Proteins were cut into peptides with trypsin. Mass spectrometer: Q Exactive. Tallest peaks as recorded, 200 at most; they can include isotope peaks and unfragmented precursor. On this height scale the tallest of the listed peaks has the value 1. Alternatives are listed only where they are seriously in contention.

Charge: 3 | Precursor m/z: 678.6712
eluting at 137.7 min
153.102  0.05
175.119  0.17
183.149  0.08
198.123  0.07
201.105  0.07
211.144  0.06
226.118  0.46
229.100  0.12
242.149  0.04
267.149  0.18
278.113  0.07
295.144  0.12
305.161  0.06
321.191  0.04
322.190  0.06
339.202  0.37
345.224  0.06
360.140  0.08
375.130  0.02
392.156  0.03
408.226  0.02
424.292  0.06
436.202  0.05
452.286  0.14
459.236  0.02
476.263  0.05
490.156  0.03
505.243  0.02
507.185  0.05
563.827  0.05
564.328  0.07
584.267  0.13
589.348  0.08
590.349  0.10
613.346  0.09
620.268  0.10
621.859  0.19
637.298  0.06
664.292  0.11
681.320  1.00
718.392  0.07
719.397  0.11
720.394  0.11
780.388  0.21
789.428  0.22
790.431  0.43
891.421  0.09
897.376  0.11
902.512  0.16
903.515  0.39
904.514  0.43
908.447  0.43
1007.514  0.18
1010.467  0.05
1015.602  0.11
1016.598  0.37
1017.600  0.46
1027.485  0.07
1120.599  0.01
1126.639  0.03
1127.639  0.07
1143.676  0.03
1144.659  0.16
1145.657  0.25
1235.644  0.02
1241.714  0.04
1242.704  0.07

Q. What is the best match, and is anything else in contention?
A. FFIDNYNIVQVPMMFR
Assignment confidence: 0.99

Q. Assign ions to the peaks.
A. y1 175.119 | a2 267.149 | b2 295.144 | y2-NH3 305.161 | y2 322.190 | int. PMM 360.140 | int. NYN 392.156 | b3 408.226 | y3-NH3 436.202 | b4-H2O 505.243 | int. DNYN 507.185 | y4 584.267 | b5-NH3 620.268 | b5 637.298 | y5-NH3 664.292 | y5 681.320 | y6 780.388 | y7-NH3 891.421 | b7-NH3 897.376 | y7 908.447 | y8 1007.514 | b8-NH3 1010.467 | b8 1027.485 | y9 1120.599
Probable co-eluting peptide: IPQLIAEIMGLR, 2+, precursor 677.40. Ions: b2 211.144 | b3 339.202 | y3 345.224 | b4 452.286 | y4 476.263 | y5 589.348 | y6 718.392 | y7 789.428 | y8 902.512 | y9 1015.602